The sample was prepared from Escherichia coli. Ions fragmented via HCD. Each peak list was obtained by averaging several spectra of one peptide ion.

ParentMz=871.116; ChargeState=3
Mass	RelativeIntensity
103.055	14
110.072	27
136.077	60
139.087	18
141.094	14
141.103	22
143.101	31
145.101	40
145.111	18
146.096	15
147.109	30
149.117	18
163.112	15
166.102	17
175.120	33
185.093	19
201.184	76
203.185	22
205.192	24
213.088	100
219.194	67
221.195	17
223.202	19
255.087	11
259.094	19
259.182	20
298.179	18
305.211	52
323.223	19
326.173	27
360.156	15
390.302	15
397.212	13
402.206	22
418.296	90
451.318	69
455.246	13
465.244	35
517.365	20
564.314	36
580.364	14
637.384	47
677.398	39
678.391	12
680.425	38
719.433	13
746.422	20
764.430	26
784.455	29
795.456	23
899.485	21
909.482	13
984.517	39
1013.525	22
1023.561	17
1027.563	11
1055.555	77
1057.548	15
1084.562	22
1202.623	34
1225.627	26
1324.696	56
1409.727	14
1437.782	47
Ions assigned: 451.318 y1, 580.364 y2, 637.384 y3, 784.455 y4, 899.485 y5, 1013.525 y6, 1084.562 y7, 1409.727 y10, 465.244 b1, 564.314 b2, 677.398 b3, 764.430 b4, 984.517 b6, 1055.555 b7, 1202.623 b8, 746.422 b4-H2O, 909.482 b5-H2O, 1027.563 a7, 326.173 int(PDI), 360.156 int(FPD), 397.212 int(PDIA), 136.077 Y immonium, 305.211 cleaved tag, 678.391 b3 iso1
Candidates, best first:
* [iTRAQ8plex]-C[Carbamidomethyl]VLSYGAFPDIANDFGEK[iTRAQ8plex] (very high, 99%)
Mods: an iTRAQ 8-plex tag on the N-terminus, carbamidomethylation on C1 and an iTRAQ 8-plex tag on K18
Chemical formula: C104[13C]14H179N27[15N]2O35S
Share of listed intensity explained: 40%